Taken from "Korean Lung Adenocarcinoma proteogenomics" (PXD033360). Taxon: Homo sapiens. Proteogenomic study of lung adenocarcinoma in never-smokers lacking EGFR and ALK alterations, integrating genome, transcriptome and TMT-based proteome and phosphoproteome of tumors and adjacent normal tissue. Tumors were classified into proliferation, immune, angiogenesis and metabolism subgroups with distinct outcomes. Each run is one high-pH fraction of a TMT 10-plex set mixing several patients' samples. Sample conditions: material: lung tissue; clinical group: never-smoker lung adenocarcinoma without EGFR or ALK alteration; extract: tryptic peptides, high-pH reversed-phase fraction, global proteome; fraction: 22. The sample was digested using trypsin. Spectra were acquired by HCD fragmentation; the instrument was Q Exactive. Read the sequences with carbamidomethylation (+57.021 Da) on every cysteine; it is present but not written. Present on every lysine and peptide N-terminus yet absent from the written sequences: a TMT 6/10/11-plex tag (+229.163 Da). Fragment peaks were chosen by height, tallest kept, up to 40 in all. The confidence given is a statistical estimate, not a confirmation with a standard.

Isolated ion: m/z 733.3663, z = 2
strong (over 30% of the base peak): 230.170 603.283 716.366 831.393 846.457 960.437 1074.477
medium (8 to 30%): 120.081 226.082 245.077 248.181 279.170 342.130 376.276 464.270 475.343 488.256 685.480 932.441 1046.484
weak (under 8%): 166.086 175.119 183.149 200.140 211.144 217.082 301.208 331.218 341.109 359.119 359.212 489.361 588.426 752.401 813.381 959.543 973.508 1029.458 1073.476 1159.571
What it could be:
  EEDIDENLLF [99%]
Chemical formula: C62[13C]4H101N12[15N]O24 | Theoretical neutral mass: 1464.7187 Da | Matched intensity: 72% | Bond coverage: 9 of 9 | From protein: SPARC-like protein 1 (SPARCL1, Q14515) | Protein positions: 655-664 | Species: Homo sapiens
Peak annotations:
y1: 166.086
y2: 279.170
b1: 359.212
b2: 488.256
b3: 603.283
b4: 716.366
b5: 831.393
b6: 960.437
b7: 1074.477
b5-H2O: 813.381
a1: 331.218
a6: 932.441
a7: 1046.484
int ED-CO: 217.082
int ED: 245.077
int DEN-H2O: 341.109
int DEN: 359.119
imm. F: 120.081
cleaved tag: 230.170